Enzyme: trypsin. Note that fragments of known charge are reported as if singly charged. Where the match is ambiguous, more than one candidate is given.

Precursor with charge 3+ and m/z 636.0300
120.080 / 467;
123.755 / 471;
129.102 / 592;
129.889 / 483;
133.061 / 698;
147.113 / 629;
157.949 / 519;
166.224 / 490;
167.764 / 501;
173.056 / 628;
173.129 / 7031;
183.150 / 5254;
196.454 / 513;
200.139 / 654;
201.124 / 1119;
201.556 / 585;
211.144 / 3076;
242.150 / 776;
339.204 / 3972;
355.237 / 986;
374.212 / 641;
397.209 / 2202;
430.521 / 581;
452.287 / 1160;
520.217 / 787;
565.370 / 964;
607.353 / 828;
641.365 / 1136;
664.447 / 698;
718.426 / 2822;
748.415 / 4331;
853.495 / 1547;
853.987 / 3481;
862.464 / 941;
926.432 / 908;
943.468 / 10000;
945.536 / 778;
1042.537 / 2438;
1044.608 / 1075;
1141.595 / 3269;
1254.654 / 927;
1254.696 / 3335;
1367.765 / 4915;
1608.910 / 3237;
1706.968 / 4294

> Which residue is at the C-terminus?
Lysine, K.

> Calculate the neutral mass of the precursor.
1905.068 Da = 3 × (m/z − 1.00728).

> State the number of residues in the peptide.
Residues: 17.

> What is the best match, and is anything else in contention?
SLPLQLLVVPDRDNQAK
Confidence in the match: confident

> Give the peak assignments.
  943.468 y8
  173.129 a2
  183.150 int. LP-CO
  1367.765 y12
  748.415 y13^2+
  339.204 int. PLQ
  1254.696 y11
  1141.595 y10
  1608.910 y14
  211.144 int. LP
  1042.537 y9
  853.495 y15^2+
  452.287 int. LPLQ
  201.124 b2
  355.237 int. LQL
  565.370 int. PLQLL
  926.432 y8-NH3
  242.150 int. LQ
  664.447 int. PLQLLV
  200.139 y2-H2O
  147.113 y1
  129.102 y1-H2O

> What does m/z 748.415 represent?
The peak at m/z 748.415 belongs to y13^2+, i.e. the last 13 residues (QLLVVPDRDNQAK), charge 2+.